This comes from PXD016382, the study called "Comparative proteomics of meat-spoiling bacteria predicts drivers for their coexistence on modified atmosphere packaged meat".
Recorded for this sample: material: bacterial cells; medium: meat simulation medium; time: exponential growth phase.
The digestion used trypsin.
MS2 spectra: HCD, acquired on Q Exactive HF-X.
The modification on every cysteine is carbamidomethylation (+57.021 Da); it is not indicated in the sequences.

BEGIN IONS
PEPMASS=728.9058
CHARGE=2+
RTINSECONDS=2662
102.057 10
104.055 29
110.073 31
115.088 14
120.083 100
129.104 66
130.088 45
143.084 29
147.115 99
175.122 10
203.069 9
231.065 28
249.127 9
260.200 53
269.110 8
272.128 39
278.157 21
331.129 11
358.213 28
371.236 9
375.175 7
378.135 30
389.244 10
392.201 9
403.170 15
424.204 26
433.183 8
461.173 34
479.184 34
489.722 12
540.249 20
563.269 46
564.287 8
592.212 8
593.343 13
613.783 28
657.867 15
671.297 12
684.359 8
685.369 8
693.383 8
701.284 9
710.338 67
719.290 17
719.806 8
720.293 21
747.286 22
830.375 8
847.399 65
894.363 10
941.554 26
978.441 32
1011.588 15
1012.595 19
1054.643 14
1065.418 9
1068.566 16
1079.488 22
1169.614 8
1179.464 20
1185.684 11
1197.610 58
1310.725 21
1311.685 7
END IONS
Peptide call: AAEMLGRPLEELK
Match confidence: confident, 99%
PTMs: none | Calculated mass: 1455.7755 Da | Bond coverage: 8 of 12 | Neutral mass: 1455.797 Da | Residues whose order the peaks leave open: G6-E10
Ion assignments:
102.057  imm(E)
104.055  imm(M)
115.088  a2
129.104  y1-H2O
130.088  y1-NH3
143.084  b2
147.115  y1
260.200  y2
272.128  b3
371.236  y3-H2O
375.175  a4
389.244  y3
403.170  b4
593.343  y10^2+
657.867  y11^2+
693.383  y12^2+
941.554  y8
1054.643  y9
1068.566  b10
1169.614  a11
1185.684  y10
1197.610  b11
Looks chimeric with: DDFTMHFGNNMK (2+), giving b2 231.065, y2 278.157, b3 378.135, y3 392.201, b4 479.184, y5 563.269, y6 710.338, b6 747.286, y7 847.399, b7 894.363, y8 978.441, b9 1065.418, y9 1079.488, b10 1179.464